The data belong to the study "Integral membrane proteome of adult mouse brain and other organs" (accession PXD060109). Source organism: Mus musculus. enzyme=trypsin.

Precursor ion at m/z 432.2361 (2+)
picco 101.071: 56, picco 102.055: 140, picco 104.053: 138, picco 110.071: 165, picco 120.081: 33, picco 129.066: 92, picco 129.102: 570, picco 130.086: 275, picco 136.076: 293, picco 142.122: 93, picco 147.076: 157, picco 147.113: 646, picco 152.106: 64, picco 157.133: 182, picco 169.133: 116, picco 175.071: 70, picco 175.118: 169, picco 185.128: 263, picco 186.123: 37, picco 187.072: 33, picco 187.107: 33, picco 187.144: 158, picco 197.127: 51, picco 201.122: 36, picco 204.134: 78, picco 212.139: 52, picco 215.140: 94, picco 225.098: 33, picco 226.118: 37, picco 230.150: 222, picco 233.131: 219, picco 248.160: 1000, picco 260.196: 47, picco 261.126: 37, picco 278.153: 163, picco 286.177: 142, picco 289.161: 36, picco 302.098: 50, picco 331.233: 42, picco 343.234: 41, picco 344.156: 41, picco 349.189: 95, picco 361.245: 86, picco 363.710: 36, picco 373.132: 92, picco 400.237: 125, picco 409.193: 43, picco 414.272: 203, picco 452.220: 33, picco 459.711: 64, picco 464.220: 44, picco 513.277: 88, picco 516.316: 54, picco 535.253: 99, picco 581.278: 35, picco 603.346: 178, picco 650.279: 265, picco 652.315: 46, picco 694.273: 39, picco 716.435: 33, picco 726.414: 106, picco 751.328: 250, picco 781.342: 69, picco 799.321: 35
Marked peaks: 101.071 (Imm-Q) | 104.053 (Imm-M) | 129.102 (y1-H2O) | 130.086 (y1-NH3) | 147.113 (y1) | 197.127 (b2-CH4SO) | 230.150 (y4^2+) | 233.131 (a2) | 260.196 (y2) | 261.126 (b2) | 331.233 (y3) | 344.156 (int SGQA) | 400.237 (parent-CH4SO^2+) | 516.316 (y5) | 603.346 (y6) | 716.435 (y7)
Assignment: M[Oxidation]LSGQALK
Estimated confidence: almost certain
Alternatives: -
Modifications: oxidation on M1; Theoretical neutral mass: 862.4582 Da; Error: -0.7 ppm; Share of listed intensity explained: 33%; Protein match: ATP-dependent translocase ABCB1 (Abcb1a, P21447); Location: 874-881; Stretches of unproven order: none